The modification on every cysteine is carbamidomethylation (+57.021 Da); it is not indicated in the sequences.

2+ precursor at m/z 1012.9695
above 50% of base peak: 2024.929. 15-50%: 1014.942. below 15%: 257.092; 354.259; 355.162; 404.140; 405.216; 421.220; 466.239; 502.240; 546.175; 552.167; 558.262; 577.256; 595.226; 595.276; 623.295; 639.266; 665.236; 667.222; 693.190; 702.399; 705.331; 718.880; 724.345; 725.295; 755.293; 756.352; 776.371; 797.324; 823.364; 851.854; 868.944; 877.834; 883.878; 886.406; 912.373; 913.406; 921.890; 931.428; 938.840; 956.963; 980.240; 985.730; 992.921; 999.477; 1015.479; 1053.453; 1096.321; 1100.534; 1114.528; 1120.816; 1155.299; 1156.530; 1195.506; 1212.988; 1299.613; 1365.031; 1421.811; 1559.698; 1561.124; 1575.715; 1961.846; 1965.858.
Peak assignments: y3 (466.239), b5-H2O (595.226), y4 (595.276), y7 (999.477), y9 (1299.613), b12 (1559.698), prec (2024.929)
Proposed sequence: CVDTHIWNQYLEYQR
ID confidence: 0.90
PTMs: only the fixed ones
Molecular formula: C90H129N25O27S
Monoisotopic mass: 2023.9210 Da
Explained intensity: 40%
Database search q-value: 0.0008
Protein match: Damage-control phosphatase ARMT1 (Armt1, A6H630)
Residues: 82-96
Species: Mus musculus
Precursor neutral mass: 2023.924 Da

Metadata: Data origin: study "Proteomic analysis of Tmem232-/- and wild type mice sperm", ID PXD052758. Sample from Mus musculus. The sample: material: sperm from caudal epididymis; time: 8 weeks old; multiplexed genotypes: Tmem232 knockout and wild type. The digestion used trypsin. The instrument used was timsTOF Pro. Fragment peaks have been charge-reduced to 1+ wherever their charge could be determined.